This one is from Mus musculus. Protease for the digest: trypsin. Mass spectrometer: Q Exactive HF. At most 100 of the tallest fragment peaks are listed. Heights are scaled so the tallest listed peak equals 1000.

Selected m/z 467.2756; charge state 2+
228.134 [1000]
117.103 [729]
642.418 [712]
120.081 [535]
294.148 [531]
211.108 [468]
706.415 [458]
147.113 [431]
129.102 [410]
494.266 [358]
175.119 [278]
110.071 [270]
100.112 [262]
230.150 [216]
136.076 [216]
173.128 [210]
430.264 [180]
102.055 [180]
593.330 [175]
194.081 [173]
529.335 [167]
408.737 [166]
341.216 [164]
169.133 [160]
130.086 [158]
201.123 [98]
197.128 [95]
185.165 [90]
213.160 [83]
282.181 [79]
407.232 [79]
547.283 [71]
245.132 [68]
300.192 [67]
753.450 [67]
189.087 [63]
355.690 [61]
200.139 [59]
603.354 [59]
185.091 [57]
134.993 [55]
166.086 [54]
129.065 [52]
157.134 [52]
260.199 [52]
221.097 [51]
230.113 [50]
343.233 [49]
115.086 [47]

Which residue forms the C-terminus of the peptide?
That is lysine (K).

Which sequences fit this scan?
VQLVSIM[Oxidation]K (near certain, 99%)

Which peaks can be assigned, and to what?
147.113 y1+
294.148 y2+
407.232 y3+
494.266 y4+
593.330 y5+
706.415 y6+
228.134 b2+
341.216 b3+
129.102 y1-H2O+
130.086 y1-NH3+
230.150 y2-CH4SO+
343.233 y3-CH4SO+
430.264 y4-CH4SO+
529.335 y5-CH4SO+
642.418 y6-CH4SO+
408.737 y7-H2O++
211.108 b2-NH3+
200.139 a2+
282.181 internal-LVS-H2O
300.192 internal-LVS